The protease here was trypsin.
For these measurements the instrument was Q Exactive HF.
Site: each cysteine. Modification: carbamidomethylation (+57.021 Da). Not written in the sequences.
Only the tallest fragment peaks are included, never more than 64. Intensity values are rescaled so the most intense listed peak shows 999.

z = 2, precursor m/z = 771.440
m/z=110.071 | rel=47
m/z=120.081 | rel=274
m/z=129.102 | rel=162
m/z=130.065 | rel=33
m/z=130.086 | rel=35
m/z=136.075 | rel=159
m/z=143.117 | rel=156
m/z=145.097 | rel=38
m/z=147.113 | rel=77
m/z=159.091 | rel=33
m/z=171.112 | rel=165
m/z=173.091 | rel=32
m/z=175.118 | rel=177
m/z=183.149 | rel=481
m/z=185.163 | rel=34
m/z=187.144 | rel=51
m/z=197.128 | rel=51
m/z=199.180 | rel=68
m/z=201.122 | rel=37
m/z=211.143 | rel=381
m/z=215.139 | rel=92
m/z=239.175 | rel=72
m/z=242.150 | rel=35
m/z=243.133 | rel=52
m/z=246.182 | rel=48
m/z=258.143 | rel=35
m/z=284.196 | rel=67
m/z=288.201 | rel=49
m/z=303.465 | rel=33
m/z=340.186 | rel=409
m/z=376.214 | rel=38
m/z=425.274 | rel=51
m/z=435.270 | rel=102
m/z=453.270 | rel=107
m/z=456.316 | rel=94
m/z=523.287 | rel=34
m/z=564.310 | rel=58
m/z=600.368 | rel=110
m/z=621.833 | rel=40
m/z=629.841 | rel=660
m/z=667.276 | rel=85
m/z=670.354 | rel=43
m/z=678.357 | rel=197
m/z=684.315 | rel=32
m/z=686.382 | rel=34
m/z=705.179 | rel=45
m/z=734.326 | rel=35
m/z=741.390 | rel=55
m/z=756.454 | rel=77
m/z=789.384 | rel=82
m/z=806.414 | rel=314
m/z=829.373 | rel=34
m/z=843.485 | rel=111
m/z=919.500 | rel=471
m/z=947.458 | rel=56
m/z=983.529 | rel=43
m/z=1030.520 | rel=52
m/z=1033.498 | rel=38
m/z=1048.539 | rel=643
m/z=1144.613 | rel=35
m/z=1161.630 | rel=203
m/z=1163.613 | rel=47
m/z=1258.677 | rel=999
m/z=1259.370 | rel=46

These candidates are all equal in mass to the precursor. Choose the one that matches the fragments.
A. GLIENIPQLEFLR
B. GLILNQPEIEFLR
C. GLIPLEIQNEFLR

C, namely GLIPLEIQNEFLR. Matching the b and y ions to the spectrum gives 9 for A, 9 for B and 14 for C.

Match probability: 99%
Fragment matches: {"1258.68": "y10", "629.84": "y10^2", "1048.54": "y8", "183.15": "IP-CO internal", "919.50": "y7", "340.19": "PLE internal", "211.14": "IP internal", "806.41": "y6", "120.08": "immonium F", "1161.63": "y9", "678.36": "y5", "175.12": "y1", "171.11": "b2", "143.12": "a2", "453.27": "IPLE internal", "435.27": "y3", "215.14": "LE-CO internal", "789.38": "y6-NH3", "284.20": "b3", "564.31": "y4", "243.13": "LE internal", "1030.52": "y8-H2O", "288.20": "y2", "242.15": "IQ internal", "686.38": "y11^2"}